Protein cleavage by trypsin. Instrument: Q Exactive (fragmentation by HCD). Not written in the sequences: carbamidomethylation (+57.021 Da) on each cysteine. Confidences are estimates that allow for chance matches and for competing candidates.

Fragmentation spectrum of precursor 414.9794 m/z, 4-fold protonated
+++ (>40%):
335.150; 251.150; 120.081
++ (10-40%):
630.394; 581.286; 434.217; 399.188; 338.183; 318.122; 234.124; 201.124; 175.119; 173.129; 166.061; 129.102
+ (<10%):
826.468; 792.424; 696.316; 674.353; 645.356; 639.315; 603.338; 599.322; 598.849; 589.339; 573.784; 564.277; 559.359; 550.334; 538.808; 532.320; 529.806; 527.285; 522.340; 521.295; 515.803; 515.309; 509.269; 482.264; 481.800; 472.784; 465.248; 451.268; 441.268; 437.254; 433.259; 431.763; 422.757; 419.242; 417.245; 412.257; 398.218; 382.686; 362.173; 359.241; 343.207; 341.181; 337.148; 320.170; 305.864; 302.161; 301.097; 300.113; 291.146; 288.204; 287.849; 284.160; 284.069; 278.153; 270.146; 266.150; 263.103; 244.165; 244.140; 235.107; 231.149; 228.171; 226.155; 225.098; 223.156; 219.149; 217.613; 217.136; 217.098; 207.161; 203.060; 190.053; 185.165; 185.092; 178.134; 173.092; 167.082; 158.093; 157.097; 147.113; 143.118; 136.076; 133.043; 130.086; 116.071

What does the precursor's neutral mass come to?
With 1.00728 as the proton mass, (m/z − 1.00728) × 4 = 1655.888 Da.

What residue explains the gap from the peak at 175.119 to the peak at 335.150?
The spacing comes out at 160.031. That corresponds to cysteine (C) with carbamidomethylation, residue mass 160.031.

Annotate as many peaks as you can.
mz,ion
120.08,immonium F
133.04,immonium C(cam)
157.10,internal PS-CO
158.09,y1-NH3
167.08,internal PS-H2O
173.13,internal SL-CO
175.12,y1
185.09,internal PS
201.12,internal SL
217.61,y3++
223.16,a2
225.10,internal HS
226.16,internal KP
228.17,internal VK
235.11,internal DF-CO
251.15,b2
263.10,internal DF
266.15,internal PSV-H2O
284.16,internal PSV
291.15,y4++
318.12,y2-NH3
320.17,b3-H2O
335.15,y2
338.18,b3
362.17,internal VDF
399.19,internal PSVD
412.26,internal VKPS
422.76,b8-H2O++
431.76,b8++
433.26,b4-H2O
434.22,y3
437.25,internal HSLV
451.27,b4
472.78,b9-NH3++
522.34,a5
529.81,b10-H2O++
532.32,b5-H2O
538.81,b10++
550.33,b5
581.29,y4
603.34,b11-H2O++
696.32,y5

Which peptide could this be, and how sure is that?
LHSLVKPSVDFVCR
Estimated confidence: 99%

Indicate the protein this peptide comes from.
Glutathione S-transferase LANCL1 (Lancl1, O89112), residues 240 to 253.

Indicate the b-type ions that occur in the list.
b2, b3, b4, b5, b8 and b10.